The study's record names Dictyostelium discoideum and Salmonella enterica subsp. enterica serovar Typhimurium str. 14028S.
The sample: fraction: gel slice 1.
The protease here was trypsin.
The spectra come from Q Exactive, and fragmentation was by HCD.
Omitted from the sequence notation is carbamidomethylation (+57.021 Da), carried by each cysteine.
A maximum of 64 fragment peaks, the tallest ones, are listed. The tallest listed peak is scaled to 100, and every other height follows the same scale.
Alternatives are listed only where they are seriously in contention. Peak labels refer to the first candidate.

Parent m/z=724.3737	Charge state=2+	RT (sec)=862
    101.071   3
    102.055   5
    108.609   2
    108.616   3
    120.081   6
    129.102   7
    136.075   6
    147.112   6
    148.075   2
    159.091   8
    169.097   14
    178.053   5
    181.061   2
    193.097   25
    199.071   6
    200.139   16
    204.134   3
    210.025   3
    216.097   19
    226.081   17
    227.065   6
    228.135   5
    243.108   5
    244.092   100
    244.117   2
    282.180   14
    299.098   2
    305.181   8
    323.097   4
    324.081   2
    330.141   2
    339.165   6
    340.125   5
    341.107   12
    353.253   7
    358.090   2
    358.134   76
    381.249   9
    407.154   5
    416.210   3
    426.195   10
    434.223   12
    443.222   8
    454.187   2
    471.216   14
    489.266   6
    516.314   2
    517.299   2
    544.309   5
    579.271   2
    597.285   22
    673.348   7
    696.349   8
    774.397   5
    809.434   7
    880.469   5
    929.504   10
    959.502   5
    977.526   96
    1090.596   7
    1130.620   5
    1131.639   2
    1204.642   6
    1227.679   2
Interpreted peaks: Imm-E at 102.055, y1-H2O at 129.102, Imm-Y at 136.075, y1 at 147.112, internal PA at 169.097, internal NI-CO at 200.139, y2 at 204.134, a2 at 216.097, b2-H2O at 226.081, b2-NH3 at 227.065, internal NI at 228.135, b2 at 244.092, internal IPA at 282.180, y3 at 305.181, a3 at 330.141, b3-H2O at 340.125, b3-NH3 at 341.107, b3 at 358.134, internal PALV at 381.249, y4-H2O at 416.210, y4 at 434.223, a4 at 443.222, b4-NH3 at 454.187, b4 at 471.216, y9++ at 489.266, internal PALVY at 544.309, y5-H2O at 579.271, y5 at 597.285, internal PALVYE at 673.348, y6 at 696.349, y7 at 809.434, y8 at 880.469, y9 at 977.526, y10 at 1090.596, y11 at 1204.642
Candidates, best first: {"NENIPALVYETGK": 0.99}
Modifications: none
Calculated mass: 1446.7355 Da
Share of listed intensity explained: 79%
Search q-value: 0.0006
Protein's organism: Dictyostelium discoideum
Measured neutral mass: 1446.733 Da
Order taken from the database: N1-E2